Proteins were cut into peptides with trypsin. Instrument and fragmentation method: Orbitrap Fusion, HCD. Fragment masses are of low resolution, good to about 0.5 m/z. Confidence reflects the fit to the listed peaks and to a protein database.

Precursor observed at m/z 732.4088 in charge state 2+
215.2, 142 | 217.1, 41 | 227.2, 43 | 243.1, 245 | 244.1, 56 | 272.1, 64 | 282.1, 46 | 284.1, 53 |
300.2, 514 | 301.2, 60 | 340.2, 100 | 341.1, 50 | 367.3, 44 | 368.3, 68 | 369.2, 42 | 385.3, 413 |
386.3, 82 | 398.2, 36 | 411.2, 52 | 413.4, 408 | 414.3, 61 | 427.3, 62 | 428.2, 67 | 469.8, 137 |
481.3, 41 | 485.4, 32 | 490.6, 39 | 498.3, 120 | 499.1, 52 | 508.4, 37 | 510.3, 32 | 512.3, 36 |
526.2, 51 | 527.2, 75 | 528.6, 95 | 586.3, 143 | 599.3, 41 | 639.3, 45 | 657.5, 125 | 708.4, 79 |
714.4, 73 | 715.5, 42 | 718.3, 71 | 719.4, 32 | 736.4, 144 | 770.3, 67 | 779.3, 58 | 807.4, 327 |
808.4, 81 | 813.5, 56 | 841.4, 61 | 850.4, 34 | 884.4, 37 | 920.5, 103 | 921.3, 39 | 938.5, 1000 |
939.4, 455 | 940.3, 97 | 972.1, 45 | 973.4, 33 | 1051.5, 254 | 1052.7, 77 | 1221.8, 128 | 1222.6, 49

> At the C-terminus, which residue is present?
Leucine or isoleucine, L/I.

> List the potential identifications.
{"LEGIIPALETSHAL": "near certain, 99%"}

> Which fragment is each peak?
340.2,y3
427.3,y4
528.6,y5
657.5,y6
770.3,y7
841.4,y8
938.5,y9
469.8,y9^2+
1051.5,y10
1221.8,y12
243.1,b2
300.2,b3
413.4,b4
807.4,b8
510.3,y5-H2O
639.3,y6-H2O
920.5,y9-H2O
282.1,b3-H2O
508.4,b5-H2O
215.2,a2
272.1,a3
498.3,a5
414.3,b4 isotope
808.4,b8 isotope
921.3,y9-H2O isotope
939.4,y9 isotope
1052.7,y10 isotope
1222.6,y12 isotope

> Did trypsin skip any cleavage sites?
None.